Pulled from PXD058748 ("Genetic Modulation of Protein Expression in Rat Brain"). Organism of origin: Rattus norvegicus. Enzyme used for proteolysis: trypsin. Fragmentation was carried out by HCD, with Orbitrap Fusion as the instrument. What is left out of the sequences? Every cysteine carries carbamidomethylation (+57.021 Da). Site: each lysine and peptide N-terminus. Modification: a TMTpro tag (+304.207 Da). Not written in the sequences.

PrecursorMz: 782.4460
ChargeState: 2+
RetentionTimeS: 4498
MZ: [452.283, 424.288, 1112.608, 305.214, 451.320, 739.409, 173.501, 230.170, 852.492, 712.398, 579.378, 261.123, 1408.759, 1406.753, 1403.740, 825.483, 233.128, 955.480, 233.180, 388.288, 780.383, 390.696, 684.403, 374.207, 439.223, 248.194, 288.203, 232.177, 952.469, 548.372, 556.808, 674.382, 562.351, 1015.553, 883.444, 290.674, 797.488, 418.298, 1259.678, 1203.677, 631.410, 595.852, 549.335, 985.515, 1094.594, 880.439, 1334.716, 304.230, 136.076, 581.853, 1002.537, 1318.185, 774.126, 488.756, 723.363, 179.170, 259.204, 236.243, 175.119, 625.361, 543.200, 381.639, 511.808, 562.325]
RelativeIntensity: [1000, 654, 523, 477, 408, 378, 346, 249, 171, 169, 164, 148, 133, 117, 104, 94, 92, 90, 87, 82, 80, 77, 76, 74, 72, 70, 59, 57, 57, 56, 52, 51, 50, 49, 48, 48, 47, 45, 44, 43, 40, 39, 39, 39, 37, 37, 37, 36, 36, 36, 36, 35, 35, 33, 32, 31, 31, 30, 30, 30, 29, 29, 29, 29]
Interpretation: FPYLCQK
Conf.: 0.99
PTMs: only the fixed ones
Chemical formula: C61[13C]14H116N12[15N]4O17S
Error: -0.1 ppm
Share of listed intensity explained: 64%
Explained peaks: 451.320 -> y1+, 579.378 -> y2+, 739.409 -> y3+, 852.492 -> y4+, 1015.553 -> y5+, 1112.608 -> y6+, 556.808 -> y6++, 452.283 -> b1+, 549.335 -> b2+, 712.398 -> b3+, 825.483 -> b4+, 985.515 -> b5+, 562.351 -> y2-NH3+, 424.288 -> a1+, 684.403 -> a3+, 797.488 -> a4+, 233.128 -> int(PY-CO), 261.123 -> int(PY), 374.207 -> int(PYL), 136.076 -> Imm-Y, 305.214 -> tag ion